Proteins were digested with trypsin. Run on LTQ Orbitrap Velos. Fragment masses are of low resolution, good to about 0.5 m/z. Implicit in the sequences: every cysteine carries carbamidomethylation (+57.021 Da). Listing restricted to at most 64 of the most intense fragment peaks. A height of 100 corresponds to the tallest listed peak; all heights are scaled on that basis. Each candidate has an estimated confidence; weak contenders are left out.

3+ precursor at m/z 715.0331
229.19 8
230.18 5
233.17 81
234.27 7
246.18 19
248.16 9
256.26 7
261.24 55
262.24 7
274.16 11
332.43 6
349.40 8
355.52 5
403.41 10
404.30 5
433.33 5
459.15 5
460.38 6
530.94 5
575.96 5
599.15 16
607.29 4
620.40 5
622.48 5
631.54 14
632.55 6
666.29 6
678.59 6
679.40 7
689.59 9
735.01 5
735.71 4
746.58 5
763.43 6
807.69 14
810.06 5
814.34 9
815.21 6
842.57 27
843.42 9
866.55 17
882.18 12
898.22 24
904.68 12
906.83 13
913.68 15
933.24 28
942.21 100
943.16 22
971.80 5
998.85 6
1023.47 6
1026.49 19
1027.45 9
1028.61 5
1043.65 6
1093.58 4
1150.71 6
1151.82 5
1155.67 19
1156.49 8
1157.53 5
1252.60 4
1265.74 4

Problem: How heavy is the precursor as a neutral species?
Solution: Multiplying (m/z − 1.00728) by 3 gives a neutral mass of 2142.077 Da.

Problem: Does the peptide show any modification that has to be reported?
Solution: No.

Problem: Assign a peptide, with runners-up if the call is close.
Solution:
  FLAQGTMEDKIYDRQVTK, firm, 99%

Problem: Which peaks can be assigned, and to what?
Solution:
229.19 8 ?
230.18 5 ?
233.17 81 a(2)
234.27 7 ?
246.18 19 ?
248.16 9 y(2)
256.26 7 ?
261.24 55 b(2)
262.24 7 ?
274.16 11 ?
332.43 6 b(3)
349.40 8 ?
355.52 5 ?
403.41 10 ?
404.30 5 ?
433.33 5 ?
459.15 5 ?
460.38 6 b(4)
530.94 5 ?
575.96 5 y(9)^2
599.15 16 ?
607.29 4 ?
620.40 5 ?
622.48 5 ?
631.54 14 y(5)
632.55 6 y(5)+i
666.29 6 ?
678.59 6 ?
679.40 7 ?
689.59 9 ?
735.01 5 ?
735.71 4 ?
746.58 5 y(6)
763.43 6 y(12)^2
807.69 14 ?
810.06 5 ?
814.34 9 y(13)^2
815.21 6 ?
842.57 27 y(14)^2
843.42 9 ?
866.55 17 ?
882.18 12 ?
898.22 24 ?
904.68 12 ?
906.83 13 y(15)^2
913.68 15 ?
933.24 28 y(16)-18^2
942.21 100 y(16)^2
943.16 22 ?
971.80 5 ?
998.85 6 ?
1023.47 6 ?
1026.49 19 ?
1027.45 9 ?
1028.61 5 ?
1043.65 6 ?
1093.58 4 ?
1150.71 6 y(9)
1151.82 5 y(9)+i
1155.67 19 ?
1156.49 8 ?
1157.53 5 ?
1252.60 4 ?
1265.74 4 y(10)